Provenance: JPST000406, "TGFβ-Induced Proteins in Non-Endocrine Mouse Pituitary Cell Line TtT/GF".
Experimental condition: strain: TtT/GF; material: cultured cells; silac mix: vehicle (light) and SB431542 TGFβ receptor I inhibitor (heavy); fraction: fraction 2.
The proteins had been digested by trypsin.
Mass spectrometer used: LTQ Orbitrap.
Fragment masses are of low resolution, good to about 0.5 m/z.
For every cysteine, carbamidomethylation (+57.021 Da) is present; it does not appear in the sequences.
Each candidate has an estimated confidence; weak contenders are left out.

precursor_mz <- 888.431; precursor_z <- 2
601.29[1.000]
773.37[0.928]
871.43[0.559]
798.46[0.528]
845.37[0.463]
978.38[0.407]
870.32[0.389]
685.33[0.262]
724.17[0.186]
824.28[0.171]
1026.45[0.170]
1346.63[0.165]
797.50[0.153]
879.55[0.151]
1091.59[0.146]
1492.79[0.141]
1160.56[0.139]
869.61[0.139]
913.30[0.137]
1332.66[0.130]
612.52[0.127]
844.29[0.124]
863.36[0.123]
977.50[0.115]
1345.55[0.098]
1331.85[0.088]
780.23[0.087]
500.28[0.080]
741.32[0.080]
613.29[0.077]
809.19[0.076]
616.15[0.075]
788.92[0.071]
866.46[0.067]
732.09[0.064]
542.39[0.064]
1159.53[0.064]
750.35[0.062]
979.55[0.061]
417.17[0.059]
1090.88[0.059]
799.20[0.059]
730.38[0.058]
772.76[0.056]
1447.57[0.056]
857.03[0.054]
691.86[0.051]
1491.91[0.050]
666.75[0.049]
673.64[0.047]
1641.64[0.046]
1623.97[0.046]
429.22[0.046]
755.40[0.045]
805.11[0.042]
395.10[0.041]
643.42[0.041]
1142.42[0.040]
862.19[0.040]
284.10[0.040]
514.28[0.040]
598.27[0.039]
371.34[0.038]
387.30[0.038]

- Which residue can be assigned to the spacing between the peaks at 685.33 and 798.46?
  They sit 113.13 apart, and that matches leucine or isoleucine (L/I) (residue mass 113.08).

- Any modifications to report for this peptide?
  Yes. The peptide carries the following: a heavy SILAC label on K8 and a heavy SILAC label on K17.

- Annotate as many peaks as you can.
  284.10,y2 +MK[+6.0201]
514.28,y4 +TE
685.33,y6 +GN
798.46,y7 +I
913.30,y8 +D
1026.45,y9 +L
1160.56,y10 +K[+6.0201]
1332.66,y12 +GD
666.75,y12++
1447.57,y13 +D
724.17,y13++
788.92,y14++ +E
824.28,y15++ +A
616.15,b7
750.35,b8 +K[+6.0201]
863.36,b9 +L
978.38,b10 +D
1091.59,b11 +I
1492.79,b15
395.10,y3-H2O
598.27,b7-H2O
845.37,b9-H2O
1345.55,b14-H2O
1346.63,b14-NH3
879.55,prec-H2O++
979.55,b10 isotope

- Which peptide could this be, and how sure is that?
    GAAEDGDK[+6.0201]LDIGNTEMK[+6.0201] | 99%